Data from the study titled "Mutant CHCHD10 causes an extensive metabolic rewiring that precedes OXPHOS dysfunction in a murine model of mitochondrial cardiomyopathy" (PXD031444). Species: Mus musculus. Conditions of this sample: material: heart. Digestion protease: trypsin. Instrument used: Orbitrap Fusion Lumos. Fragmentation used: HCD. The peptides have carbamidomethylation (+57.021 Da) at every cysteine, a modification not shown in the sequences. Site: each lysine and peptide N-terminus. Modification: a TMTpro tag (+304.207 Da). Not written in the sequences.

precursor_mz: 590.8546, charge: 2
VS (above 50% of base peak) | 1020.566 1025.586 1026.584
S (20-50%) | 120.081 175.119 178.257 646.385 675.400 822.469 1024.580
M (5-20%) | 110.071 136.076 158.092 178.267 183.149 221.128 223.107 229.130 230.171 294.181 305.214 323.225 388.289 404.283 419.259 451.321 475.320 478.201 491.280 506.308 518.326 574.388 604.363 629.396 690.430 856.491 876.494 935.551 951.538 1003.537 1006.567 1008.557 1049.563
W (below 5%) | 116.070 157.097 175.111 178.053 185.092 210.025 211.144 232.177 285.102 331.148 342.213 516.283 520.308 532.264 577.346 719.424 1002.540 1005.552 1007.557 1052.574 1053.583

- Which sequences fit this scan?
  GELAFLAR
Confidence: near certain
Could also be: none in contention

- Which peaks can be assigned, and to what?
  m/z 175.119: y1
m/z 506.308: y4
m/z 577.346: y5
m/z 690.430: y6
m/z 491.280: b2
m/z 604.363: b3
m/z 675.400: b4
m/z 822.469: b5
m/z 935.551: b6
m/z 158.092: y1-NH3
m/z 229.130: y2-NH3
m/z 342.213: y3-NH3
m/z 120.081: imm. F
m/z 305.214: intact tag

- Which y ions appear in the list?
  y1, y4, y5 and y6.

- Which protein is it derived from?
  Protein phosphatase 2, regulatory subunit B'', alpha (Ppp2r3a, G3X9E8), residues 16 to 23.